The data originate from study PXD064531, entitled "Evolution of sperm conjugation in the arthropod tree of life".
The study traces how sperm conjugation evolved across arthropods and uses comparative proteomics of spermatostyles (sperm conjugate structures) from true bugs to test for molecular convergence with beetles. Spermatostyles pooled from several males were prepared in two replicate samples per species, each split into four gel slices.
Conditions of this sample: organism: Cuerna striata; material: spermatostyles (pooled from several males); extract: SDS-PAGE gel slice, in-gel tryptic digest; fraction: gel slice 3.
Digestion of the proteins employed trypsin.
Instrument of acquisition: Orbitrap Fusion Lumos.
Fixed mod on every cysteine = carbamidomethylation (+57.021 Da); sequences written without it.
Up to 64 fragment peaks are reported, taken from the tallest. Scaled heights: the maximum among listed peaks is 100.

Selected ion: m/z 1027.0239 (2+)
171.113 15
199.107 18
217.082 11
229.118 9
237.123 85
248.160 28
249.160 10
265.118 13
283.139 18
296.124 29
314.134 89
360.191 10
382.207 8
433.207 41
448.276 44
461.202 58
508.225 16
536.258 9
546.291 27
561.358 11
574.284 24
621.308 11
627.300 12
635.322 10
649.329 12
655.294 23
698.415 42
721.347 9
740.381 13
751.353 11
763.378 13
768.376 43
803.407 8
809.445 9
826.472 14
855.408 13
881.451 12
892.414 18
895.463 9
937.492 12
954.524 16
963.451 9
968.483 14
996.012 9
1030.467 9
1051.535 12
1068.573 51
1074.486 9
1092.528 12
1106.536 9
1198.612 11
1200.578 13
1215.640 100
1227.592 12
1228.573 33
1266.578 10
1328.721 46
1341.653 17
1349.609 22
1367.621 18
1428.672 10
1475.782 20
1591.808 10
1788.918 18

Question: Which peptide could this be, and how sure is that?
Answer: TYPTDFLFNQQHISLTK (confidence 99%)

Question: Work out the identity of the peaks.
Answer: 1215.640 [y_10], 314.134 [PTD internal], 237.123 [a_2], 461.202 [PTDF internal], 1068.573 [y_9], 1328.721 [y_11], 448.276 [y_4], 698.415 [y_6], 296.124 [PTD-H2O internal], 248.160 [y_2], 574.284 [PTDFL internal], 1475.782 [y_12], 1788.918 [y_15], 199.107 [PT internal], 508.225 [NQQH internal], 954.524 [y_8], 171.113 [PT-CO internal], 826.472 [y_7], 265.118 [b_2], 937.492 [y_8-NH3], 1051.535 [y_9-NH3], 561.358 [y_5], 1198.612 [y_10-NH3], 217.082 [TD internal], 809.445 [y_7-NH3], 721.347 [PTDFLF internal]

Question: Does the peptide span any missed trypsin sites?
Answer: No site was missed.